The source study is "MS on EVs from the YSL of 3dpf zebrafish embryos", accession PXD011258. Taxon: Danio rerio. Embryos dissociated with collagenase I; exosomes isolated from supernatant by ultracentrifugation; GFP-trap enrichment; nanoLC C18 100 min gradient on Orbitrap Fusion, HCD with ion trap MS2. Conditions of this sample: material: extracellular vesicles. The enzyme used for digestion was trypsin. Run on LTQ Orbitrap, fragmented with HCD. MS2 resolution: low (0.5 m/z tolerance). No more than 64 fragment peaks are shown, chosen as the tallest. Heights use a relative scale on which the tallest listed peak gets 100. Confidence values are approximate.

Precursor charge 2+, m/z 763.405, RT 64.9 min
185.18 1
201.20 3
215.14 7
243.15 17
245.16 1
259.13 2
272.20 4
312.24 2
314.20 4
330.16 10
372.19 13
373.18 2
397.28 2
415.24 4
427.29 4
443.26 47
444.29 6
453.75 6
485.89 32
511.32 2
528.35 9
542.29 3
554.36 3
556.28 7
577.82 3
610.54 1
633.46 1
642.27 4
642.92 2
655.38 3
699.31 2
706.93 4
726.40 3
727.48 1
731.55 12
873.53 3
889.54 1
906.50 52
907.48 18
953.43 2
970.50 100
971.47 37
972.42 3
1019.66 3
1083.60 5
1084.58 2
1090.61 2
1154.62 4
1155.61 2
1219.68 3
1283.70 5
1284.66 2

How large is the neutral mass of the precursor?
1524.795 Da. Working: subtract the proton mass 1.00728 from the m/z, then multiply by 2.

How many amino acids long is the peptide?
The peptide has 14 residues.

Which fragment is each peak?
a(2) = 215.14; b(2) = 243.15; y(2) = 272.20; b(3) = 372.19; b(3) 13C = 373.18; a(4) = 415.24; b(4) = 443.26; b(4) 13C = 444.29; y(9)^2+ = 485.89; a(5) = 528.35; y(10)^2+ = 542.29; y(5) = 554.36; b(5) = 556.28; y(11)^2+ = 577.82; y(12)^2+ = 642.27; y(6) = 655.38; y(13)^2+ = 706.93; y(7) = 726.40; y(7) 13C = 727.48; y(8) = 873.53; y(9)-NH3 = 953.43; y(9) = 970.50; y(9) 13C = 971.47; y(10) = 1083.60; y(10) 13C = 1084.58; y(11) = 1154.62; y(11) 13C = 1155.61; y(12) = 1283.70; y(12) 13C = 1284.66

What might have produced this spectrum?
1) IEEAIPM[+15.9949]ATGPKPR	99%